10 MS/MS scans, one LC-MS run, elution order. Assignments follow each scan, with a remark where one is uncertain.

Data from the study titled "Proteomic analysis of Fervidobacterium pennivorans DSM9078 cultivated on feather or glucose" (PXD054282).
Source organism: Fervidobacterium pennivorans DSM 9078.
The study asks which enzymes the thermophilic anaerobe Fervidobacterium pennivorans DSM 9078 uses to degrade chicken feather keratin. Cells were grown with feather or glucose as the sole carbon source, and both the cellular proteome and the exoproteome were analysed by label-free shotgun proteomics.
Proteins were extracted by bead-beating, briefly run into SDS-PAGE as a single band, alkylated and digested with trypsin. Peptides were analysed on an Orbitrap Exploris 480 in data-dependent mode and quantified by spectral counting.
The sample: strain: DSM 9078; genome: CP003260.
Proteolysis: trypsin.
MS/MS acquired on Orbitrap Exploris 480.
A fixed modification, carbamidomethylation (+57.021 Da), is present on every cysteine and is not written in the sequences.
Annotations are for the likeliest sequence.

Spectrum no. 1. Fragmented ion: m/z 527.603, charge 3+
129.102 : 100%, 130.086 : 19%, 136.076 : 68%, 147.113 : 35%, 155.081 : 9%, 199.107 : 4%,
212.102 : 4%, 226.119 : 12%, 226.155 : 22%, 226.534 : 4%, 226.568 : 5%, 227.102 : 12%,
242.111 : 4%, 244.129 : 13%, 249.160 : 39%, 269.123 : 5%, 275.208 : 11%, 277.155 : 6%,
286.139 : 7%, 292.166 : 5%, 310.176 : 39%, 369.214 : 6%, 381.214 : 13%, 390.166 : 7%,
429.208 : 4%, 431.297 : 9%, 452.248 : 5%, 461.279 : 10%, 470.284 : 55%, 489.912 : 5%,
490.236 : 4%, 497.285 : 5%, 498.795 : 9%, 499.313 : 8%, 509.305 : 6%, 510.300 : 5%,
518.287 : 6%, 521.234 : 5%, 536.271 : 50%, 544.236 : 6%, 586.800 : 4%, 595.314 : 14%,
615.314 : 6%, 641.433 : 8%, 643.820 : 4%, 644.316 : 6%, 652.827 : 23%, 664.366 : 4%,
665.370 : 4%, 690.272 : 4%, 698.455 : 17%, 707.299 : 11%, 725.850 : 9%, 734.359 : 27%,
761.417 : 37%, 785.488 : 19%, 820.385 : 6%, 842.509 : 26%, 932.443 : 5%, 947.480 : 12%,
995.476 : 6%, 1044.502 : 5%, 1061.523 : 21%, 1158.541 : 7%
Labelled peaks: none made
Proposed sequence: unidentified

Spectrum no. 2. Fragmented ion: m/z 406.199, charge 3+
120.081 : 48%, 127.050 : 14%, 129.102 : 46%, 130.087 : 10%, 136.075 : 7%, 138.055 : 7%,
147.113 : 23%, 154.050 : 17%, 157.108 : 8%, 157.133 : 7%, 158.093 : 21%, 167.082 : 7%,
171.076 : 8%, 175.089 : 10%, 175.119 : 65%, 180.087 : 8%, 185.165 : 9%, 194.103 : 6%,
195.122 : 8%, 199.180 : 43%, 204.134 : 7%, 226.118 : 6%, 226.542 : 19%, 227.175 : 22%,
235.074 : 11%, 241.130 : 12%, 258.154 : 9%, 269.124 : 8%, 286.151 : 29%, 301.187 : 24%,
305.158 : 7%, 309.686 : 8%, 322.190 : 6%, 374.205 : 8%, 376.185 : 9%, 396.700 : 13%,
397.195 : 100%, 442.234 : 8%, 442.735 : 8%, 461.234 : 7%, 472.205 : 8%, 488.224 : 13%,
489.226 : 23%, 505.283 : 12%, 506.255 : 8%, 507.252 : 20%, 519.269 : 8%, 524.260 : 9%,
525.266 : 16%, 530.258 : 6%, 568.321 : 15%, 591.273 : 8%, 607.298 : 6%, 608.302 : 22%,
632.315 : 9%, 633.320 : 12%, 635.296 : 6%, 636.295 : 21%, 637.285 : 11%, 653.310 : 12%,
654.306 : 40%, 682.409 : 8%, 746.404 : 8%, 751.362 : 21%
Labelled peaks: none made
Proposed sequence: unknown

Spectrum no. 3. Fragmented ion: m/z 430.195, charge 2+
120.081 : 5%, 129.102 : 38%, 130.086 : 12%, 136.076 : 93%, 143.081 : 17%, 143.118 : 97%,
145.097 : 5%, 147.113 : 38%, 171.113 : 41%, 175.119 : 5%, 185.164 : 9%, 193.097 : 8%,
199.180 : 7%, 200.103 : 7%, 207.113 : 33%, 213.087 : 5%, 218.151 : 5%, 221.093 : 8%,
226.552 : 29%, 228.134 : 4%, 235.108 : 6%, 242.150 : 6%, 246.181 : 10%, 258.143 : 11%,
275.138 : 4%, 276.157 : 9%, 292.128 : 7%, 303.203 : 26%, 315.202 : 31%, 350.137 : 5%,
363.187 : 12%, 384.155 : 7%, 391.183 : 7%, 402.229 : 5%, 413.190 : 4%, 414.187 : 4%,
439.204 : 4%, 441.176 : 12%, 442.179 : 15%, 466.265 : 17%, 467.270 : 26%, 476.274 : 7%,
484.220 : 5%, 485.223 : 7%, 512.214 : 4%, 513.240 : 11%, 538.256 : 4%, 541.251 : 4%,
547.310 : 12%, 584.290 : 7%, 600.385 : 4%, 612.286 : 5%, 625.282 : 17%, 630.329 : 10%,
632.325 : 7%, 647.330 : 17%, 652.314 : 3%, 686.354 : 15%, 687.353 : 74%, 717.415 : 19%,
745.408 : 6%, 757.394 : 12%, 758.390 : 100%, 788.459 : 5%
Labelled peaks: none made
Proposed sequence: not identified

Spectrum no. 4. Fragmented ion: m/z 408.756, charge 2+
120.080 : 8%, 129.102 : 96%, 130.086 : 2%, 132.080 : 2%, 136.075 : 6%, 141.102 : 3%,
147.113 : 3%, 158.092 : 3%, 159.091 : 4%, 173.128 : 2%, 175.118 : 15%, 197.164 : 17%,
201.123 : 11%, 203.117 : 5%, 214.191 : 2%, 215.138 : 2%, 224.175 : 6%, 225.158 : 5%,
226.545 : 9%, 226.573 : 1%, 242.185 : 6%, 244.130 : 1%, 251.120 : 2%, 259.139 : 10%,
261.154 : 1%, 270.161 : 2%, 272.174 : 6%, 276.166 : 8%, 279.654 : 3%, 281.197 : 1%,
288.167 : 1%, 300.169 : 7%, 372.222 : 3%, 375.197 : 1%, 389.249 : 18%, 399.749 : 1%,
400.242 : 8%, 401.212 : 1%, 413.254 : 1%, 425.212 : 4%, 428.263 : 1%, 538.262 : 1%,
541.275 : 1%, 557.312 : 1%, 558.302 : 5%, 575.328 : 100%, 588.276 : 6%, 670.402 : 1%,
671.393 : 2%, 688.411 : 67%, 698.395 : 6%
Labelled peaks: none made
Proposed sequence: not identified

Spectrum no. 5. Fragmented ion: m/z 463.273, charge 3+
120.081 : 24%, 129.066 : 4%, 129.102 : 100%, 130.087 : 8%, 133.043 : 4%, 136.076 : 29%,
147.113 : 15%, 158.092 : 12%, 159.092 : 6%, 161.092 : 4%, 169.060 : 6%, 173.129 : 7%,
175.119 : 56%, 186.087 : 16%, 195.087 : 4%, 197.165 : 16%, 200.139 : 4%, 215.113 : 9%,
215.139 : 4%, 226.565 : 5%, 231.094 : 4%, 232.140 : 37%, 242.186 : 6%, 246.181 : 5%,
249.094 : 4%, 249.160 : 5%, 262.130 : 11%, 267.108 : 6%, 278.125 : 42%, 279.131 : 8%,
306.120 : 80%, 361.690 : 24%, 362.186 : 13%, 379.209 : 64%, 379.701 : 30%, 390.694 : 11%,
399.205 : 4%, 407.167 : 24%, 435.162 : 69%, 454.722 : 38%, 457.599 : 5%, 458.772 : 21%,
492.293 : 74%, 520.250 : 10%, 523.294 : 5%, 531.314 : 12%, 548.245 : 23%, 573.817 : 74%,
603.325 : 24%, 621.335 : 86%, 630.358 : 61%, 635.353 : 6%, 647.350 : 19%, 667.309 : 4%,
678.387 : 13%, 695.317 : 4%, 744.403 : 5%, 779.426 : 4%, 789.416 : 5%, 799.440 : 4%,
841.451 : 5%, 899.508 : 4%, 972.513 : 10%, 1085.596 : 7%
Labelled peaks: 175.119 y1 | 647.350 y5 | 458.772 y7^2 | 523.294 y8^2 | 573.817 y9^2 | 630.358 y10^2 | 242.186 b2 | 158.092 y1-NH3 | 899.508 y7-NH3 | 457.599 parent-NH3^3 | 120.081 imm. F
Proposed sequence: KITELRPFIDR [0.98]

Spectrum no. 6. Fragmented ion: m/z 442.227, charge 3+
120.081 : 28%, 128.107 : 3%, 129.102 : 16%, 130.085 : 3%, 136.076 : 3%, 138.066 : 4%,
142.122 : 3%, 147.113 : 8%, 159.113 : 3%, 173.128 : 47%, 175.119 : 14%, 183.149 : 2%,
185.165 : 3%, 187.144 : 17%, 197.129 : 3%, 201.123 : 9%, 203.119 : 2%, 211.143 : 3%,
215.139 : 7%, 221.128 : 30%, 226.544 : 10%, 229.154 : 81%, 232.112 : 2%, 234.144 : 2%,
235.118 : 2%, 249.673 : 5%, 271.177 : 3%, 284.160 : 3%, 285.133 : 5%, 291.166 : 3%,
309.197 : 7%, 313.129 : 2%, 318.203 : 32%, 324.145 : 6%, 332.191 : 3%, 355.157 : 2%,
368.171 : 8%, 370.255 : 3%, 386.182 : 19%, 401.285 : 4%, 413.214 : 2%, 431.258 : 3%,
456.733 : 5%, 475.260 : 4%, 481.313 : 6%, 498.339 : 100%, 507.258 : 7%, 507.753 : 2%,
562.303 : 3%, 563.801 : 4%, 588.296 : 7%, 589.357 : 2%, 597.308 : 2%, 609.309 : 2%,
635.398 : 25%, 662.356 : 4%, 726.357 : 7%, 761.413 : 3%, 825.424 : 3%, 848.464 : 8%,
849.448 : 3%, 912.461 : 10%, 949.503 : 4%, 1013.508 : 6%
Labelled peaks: 147.113 y1 | 234.144 y2 | 588.296 y6 | 609.309 b4 | 129.102 y1-H2O | 130.085 y1-NH3 | 120.081 imm. F
Proposed sequence: KFWFQPGAESK [0.40]
Probable second peptide in the scan: TVITSVEM[Oxidation]FRK/3 at m/z 442.91, with 201.123 b2 | 726.357 y5 | 825.424 y6 | 912.461 y7 | 1013.508 y8

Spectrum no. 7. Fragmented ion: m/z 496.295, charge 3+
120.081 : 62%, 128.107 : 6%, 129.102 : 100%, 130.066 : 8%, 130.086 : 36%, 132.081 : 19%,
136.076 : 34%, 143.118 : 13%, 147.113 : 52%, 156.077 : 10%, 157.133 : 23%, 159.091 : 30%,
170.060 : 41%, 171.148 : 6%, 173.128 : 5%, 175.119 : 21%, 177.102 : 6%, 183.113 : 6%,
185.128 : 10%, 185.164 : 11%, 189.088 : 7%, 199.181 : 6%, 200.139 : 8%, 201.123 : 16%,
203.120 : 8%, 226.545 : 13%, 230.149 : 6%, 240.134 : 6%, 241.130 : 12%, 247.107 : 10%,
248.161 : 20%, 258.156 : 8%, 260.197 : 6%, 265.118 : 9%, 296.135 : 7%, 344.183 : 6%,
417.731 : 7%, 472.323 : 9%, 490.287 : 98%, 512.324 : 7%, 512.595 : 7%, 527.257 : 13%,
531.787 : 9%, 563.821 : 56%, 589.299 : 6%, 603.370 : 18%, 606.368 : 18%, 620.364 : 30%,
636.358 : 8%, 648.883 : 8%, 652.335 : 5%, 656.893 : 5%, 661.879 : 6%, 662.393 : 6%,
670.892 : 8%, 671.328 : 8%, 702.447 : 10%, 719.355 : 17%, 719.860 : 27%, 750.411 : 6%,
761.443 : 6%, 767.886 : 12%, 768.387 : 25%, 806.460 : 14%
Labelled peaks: 147.113 y1 | 248.161 y2 | 490.287 b8^2 | 563.821 b9^2 | 620.364 b10^2 | 670.892 b11^2 | 129.102 y1-H2O | 130.086 y1-NH3 | 230.149 y2-H2O | 120.081 b2-NH3^2 | 661.879 b11-H2O^2
Proposed sequence: RVRPLIEDFLTK [0.70]

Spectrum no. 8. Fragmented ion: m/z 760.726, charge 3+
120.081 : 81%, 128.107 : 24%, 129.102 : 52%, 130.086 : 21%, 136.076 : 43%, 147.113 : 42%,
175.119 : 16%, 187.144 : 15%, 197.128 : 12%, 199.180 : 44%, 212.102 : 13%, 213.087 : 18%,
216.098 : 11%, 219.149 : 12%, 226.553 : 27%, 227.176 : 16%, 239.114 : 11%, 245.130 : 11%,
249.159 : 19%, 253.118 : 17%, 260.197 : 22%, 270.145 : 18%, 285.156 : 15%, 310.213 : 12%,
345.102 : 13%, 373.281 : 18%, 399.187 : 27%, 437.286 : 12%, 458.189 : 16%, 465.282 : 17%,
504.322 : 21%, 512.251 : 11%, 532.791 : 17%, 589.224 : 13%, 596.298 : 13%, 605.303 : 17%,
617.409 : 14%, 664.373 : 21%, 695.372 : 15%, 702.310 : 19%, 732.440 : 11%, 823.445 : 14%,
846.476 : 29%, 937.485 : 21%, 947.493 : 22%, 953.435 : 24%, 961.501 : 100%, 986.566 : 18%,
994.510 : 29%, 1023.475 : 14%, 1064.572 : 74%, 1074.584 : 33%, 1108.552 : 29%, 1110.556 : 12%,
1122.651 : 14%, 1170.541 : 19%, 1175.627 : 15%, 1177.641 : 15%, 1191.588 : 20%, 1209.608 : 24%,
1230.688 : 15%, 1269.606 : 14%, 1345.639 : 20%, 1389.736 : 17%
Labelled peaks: 175.119 y1 | 986.566 y9 | 1230.688 y11 | 664.373 y12^2 | 953.435 b7 | 120.081 imm. F | 136.076 imm. Y
Proposed sequence: FMLHYNFPPFSTGEVKPLR [0.60]

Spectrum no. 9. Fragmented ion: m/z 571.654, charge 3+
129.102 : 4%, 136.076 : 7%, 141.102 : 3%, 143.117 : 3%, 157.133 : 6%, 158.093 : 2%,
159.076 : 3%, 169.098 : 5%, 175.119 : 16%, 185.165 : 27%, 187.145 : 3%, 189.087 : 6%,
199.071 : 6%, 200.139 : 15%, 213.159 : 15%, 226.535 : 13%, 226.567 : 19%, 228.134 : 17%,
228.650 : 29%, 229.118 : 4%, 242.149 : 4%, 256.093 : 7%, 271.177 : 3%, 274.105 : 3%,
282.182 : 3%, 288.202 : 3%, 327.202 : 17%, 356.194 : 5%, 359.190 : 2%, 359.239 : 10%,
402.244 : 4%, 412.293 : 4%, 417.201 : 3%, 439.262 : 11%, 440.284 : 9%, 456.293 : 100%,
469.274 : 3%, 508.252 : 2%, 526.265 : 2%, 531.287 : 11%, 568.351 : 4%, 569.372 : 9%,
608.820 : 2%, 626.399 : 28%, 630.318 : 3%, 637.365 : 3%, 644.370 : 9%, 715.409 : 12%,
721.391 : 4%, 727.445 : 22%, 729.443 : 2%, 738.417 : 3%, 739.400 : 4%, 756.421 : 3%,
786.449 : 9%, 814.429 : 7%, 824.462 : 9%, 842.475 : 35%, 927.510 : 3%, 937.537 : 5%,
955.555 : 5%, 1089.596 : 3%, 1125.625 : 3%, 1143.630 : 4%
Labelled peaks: 175.119 y1 | 288.202 y2 | 402.244 y3 | 531.287 y4 | 644.370 y5 | 715.409 y6 | 786.449 y7 | 814.429 b8 | 927.510 b9 | 158.093 y1-NH3 | 271.177 y2-NH3 | 739.400 b7-H2O | 157.133 a2
Proposed sequence: AIKDLSEGLAAIENLR [0.98]

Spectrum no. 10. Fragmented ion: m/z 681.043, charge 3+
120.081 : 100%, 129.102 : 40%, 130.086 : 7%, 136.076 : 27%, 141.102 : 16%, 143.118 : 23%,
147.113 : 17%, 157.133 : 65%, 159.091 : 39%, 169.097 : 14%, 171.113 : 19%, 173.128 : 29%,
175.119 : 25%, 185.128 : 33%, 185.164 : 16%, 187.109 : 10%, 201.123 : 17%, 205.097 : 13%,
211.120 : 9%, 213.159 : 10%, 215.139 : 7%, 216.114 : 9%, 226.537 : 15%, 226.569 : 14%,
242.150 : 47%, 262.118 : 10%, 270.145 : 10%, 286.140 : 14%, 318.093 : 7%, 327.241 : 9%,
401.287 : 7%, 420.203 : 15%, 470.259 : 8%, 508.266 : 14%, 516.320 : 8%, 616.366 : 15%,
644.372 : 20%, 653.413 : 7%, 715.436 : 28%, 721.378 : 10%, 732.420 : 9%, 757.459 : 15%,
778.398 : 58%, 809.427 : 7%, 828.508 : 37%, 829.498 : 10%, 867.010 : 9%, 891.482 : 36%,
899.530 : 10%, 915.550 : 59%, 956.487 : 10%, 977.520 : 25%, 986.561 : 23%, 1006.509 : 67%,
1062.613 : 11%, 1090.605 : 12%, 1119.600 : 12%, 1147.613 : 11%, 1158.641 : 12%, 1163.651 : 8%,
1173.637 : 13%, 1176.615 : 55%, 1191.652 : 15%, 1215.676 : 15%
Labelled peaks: 175.119 y1 | 401.287 y3 | 516.320 y4 | 644.372 y5 | 757.459 y6 | 899.530 y8 | 986.561 y9 | 809.427 b6 | 956.487 b7 | 1215.676 y11-NH3 | 470.259 internal IQDI | 120.081 imm. F | 136.076 imm. Y
Proposed sequence: LKQEYFFVSAAIQDIIR [0.99]